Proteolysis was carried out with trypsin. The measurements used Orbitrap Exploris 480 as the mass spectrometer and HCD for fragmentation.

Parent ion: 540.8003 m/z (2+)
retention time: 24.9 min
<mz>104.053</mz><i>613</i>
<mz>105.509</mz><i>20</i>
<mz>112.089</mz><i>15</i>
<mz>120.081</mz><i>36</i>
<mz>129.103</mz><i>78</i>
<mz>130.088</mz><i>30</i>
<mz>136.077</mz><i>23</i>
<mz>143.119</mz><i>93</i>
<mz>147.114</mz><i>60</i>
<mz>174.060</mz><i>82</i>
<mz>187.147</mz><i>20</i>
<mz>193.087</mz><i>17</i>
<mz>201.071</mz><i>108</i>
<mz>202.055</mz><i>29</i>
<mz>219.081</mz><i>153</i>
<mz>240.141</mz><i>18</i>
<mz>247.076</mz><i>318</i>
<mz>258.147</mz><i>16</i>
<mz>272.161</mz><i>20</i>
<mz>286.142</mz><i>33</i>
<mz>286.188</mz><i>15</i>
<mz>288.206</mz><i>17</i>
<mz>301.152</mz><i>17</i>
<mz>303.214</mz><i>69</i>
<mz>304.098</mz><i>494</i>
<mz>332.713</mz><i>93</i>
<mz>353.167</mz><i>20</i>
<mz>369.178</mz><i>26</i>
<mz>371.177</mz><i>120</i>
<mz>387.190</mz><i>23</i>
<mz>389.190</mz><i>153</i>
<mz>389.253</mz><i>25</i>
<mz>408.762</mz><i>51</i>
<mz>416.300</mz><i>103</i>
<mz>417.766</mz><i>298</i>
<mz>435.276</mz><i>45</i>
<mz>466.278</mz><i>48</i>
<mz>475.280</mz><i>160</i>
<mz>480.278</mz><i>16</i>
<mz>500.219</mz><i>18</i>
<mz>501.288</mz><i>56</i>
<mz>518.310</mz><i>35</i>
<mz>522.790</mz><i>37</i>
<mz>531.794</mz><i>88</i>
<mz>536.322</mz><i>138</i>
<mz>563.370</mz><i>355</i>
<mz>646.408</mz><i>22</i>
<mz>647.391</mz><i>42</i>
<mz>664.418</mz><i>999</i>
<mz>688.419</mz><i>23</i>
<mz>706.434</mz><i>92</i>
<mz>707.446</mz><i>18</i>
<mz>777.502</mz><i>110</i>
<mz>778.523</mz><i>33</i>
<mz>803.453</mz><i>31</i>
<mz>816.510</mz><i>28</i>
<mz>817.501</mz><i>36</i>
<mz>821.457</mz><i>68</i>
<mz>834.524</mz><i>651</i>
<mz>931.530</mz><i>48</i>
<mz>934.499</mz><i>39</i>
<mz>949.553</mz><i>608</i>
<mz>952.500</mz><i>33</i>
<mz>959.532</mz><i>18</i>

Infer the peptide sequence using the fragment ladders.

Precursor m/z = 540.8003, charge = 2+, neutral mass = 1079.586 Da.

y series, reading in from the C-terminus, initial value water plus a proton (19.018):
y1 147.114: +128.096 = K
y2 303.214: +156.100 = R
y3 416.300: +113.086 = L/I
y4 563.370: +147.070 = F
y5 664.418: +101.048 = T
y6 777.502: +113.084 = L/I
y7 834.524: +57.022 = G
y8 949.553: +115.029 = D
Going from the last y ion to the whole peptide (MH+): 131.04 = M

The b series goes from the N-terminus, and its starting value is a proton (1.007):
b2 247.076: +246.069 = tentatively D + M, order unknown
b3 304.098: +57.022 = G

This spectrum was matched to MDGLTFLRK, which has a computed mass of 1079.580 Da. Telling L from I takes more than these masses.

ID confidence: almost certain
Labelled peaks:
ion	m/z
immonium M	104.05
immonium R-NH3	112.09
immonium F	120.08
y1-H2O	129.10
y1-NH3	130.09
y1	147.11
a2	219.08
b2	247.08
int(GLT)	272.16
int(DGL)	286.14
y2-NH3	286.19
y2	303.21
b3	304.10
y5^2+	332.71
int(DGLT)	387.19
y6^2+	389.25
y7-H2O^2+	408.76
y3	416.30
y7^2+	417.77
y8-H2O^2+	466.28
y8^2+	475.28
b5-H2O	500.22
int(TFLR)	518.31
p-H2O^2+	531.79
y4	563.37
y5-H2O	646.41
y5-NH3	647.39
y5	664.42
y6	777.50
y7-H2O	816.51
y7-NH3	817.50
y7	834.52
y8	949.55